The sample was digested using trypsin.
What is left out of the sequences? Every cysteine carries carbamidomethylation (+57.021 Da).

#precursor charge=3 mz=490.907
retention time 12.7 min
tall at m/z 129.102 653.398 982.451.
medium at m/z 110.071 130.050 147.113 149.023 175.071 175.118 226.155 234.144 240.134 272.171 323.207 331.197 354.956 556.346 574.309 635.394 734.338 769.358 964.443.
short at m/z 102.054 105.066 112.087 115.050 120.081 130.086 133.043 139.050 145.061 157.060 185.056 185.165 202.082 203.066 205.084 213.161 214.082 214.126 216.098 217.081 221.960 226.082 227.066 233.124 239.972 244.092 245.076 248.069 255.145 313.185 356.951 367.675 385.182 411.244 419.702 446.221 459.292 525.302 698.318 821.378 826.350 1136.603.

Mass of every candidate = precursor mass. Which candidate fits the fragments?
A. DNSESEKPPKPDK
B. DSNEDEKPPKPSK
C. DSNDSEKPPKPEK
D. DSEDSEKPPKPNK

B, namely DSNEDEKPPKPSK.

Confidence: 99%
Labelled peaks: {"immonium E": 102.05, "y1-H2O+": 129.10, "y1-NH3+": 130.09, "y1+": 147.11, "a2+": 175.07, "b2-H2O+": 185.06, "b2+": 203.07, "y2+": 234.14, "y3-H2O+": 313.19, "internal-KPP": 323.21, "y3+": 331.20, "y4+": 459.29, "y5+": 556.35, "y6+": 653.40, "y10-H2O+": 1136.60}